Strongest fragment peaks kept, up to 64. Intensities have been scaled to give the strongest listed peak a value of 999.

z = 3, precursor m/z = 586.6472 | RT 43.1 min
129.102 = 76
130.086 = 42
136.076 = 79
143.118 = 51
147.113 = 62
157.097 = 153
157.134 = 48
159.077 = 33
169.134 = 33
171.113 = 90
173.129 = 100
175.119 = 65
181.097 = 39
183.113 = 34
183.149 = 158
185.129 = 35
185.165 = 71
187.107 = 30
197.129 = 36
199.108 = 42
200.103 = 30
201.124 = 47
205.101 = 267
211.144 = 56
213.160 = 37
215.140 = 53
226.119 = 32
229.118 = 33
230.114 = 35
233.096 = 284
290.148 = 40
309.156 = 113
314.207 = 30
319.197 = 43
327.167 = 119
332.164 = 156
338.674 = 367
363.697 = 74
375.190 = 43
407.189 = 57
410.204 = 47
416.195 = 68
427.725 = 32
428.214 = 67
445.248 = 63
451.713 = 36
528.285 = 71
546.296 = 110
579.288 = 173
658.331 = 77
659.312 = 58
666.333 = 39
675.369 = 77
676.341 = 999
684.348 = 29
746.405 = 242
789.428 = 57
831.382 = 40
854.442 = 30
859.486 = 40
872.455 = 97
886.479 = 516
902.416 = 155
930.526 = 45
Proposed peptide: TMVITPTQPLPPGSYR 0.99
Modified residues: none
Molecular formula: C79H128N20O23S
Cleavages seen: 9 of 15
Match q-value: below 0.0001
Stretches of unproven order: T1-M2, P6-Q8, P12-Y15
Ions assigned:
136.076 → Y immonium
171.113 → int TP-CO
175.119 → y1
181.097 → int TP-H2O
183.149 → int PL-CO
185.165 → int VI-CO
197.129 → int IT-H2O
199.108 → int TP
205.101 → a2
211.144 → int PL
213.160 → int VI
215.140 → int IT
226.119 → int QP
230.114 → int TQ
233.096 → b2
290.148 → y5++
309.156 → int PTQ-H2O
314.207 → int VIT
327.167 → int PTQ
332.164 → b3
338.674 → y6++
428.214 → int TPTQ
445.248 → b4
528.285 → b5-H2O
546.296 → b5
579.288 → y5
658.331 → y6-H2O
659.312 → y6-NH3
676.341 → y6
789.428 → y7
854.442 → b8-H2O
872.455 → b8
886.479 → y8
Probable second peptide in the scan: AGLHGFTM(ox)ALAQEVATK (3+), giving y1 147.113, y3 319.197, y6 675.369, b7 684.348, y7 746.405, b8 831.382, y8 859.486, b9 902.416, y9 930.526

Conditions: The sample material stems from Cupriavidus necator H16. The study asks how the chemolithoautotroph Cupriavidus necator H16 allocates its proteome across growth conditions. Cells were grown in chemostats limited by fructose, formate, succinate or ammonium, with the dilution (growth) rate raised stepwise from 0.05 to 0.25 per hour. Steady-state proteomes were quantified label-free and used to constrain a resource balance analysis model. Sample conditions: strain: H16 (DSM 428); genome: GCA_000009285.2; material: whole cells; setting: chemostat steady state; medium: minimal medium, ammonium limitation (fructose carbon source); dilution rate: 0.25 per hour. The proteins had been digested by trypsin. Spectra were recorded on Q Exactive HF using HCD fragmentation.